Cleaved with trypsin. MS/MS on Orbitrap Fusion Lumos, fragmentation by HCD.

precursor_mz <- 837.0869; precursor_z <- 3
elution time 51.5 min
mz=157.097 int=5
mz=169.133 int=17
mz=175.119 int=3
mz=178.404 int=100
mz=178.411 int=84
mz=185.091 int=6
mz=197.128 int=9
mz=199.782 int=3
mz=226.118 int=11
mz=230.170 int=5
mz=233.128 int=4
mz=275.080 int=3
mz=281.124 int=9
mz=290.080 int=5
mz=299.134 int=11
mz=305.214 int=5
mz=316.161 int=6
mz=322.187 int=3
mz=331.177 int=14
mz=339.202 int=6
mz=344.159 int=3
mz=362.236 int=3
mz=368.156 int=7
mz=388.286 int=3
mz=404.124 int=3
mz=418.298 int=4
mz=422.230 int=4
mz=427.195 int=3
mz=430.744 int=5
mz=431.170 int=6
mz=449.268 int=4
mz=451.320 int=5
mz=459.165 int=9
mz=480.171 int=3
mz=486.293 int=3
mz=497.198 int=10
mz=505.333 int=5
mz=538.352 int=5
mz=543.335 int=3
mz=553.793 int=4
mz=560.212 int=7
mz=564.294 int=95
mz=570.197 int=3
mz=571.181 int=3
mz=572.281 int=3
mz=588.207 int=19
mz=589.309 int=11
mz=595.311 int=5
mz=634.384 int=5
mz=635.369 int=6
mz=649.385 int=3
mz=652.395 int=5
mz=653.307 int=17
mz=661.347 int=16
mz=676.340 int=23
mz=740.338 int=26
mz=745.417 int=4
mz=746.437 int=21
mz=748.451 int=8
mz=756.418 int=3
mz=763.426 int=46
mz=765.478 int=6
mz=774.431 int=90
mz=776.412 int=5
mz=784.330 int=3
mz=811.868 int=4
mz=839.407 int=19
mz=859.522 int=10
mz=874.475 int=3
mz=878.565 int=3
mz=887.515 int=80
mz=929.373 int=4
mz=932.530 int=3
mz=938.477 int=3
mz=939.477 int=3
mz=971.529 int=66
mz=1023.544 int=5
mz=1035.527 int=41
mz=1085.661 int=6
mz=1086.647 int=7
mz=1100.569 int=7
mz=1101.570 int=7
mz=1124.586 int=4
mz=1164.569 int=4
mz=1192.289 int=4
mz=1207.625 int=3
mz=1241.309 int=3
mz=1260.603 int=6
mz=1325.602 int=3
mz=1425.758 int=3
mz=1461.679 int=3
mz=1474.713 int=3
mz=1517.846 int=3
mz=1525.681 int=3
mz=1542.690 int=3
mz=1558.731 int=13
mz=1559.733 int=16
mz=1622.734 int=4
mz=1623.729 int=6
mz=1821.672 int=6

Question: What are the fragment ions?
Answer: 564.294 -> b3 | 774.431 -> b5 | 887.515 -> b6 | 971.529 -> y9-CH4SO | 1035.527 -> y9 | 740.338 -> y6 | 676.340 -> y6-CH4SO | 746.437 -> a5 | 839.407 -> y7 | 588.207 -> int PSNC[+57.0215]E | 653.307 -> y5 | 1559.733 -> y14-CH4SO iso1 | 661.347 -> b4 | 1558.731 -> y14-CH4SO | 589.309 -> y5-CH4SO | 299.134 -> int PSN | 859.522 -> a6 | 281.124 -> int PSN-H2O | 459.165 -> int PSNC[+57.0215] | 1101.570 -> y10-CH4SO iso1 | 1100.569 -> y10-CH4SO | 1623.729 -> y14 iso1 | 1260.603 -> y11-CH4SO | 305.214 -> intact tag | 1164.569 -> y10 | 449.268 -> b2 | 811.868 -> y14++ | 1622.734 -> y14 | 362.236 -> b1 | 939.477 -> y8 iso1 | 175.119 -> y1 | 874.475 -> y8-CH4SO | 404.124 -> int NC[+57.0215]E | 1525.681 -> y13 | 322.187 -> y2 | 1461.679 -> y13-CH4SO | 756.418 -> b5-H2O | 938.477 -> y8 | 1474.713 -> b11

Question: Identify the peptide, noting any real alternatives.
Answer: [+304.2071]-GSDPLLPSNC[+57.0215]EPVVSPSM[+15.9949]FR [0.99]

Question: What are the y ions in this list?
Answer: y1, y2, y5, y6, y7, y8, y9, y10, y13 and y14.

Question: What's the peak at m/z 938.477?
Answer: The signal at m/z 938.477 is annotated y8: the last 8 residues (VVSPSMFR), charge 1+.

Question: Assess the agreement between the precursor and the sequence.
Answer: A theoretical m/z of 837.0844 puts the error at +3.0 ppm.